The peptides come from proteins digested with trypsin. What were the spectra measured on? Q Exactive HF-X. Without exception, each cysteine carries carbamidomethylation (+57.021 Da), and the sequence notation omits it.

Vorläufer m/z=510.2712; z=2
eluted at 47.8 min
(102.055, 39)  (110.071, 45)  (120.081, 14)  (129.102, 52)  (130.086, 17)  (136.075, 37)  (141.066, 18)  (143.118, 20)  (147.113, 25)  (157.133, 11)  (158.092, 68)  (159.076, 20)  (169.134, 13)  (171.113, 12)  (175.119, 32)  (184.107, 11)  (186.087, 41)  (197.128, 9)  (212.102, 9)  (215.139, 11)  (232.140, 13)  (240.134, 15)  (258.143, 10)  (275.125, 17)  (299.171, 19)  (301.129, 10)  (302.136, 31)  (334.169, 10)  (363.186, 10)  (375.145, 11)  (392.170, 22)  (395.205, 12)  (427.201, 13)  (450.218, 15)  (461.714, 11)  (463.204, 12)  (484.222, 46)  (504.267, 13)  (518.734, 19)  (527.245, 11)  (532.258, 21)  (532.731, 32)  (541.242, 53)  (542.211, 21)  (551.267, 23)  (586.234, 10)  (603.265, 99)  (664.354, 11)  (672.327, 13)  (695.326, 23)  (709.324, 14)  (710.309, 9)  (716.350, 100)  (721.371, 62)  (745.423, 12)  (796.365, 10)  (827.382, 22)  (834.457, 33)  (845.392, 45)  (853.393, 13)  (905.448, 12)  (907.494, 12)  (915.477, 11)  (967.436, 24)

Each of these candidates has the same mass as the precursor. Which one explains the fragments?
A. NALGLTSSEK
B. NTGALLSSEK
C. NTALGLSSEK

Final answer: A, NALGLTSSEK.

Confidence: confident
Interpreted peaks: a2 at 158.092, y7 at 721.371, y1-H2O at 129.102, b2 at 186.087, E immonium at 102.055, y8 at 834.457, y1 at 147.113, y5 at 551.267, b3 at 299.171, y1-NH3 at 130.086, y4 at 450.218, y6 at 664.354, y3 at 363.186, y2-H2O at 258.143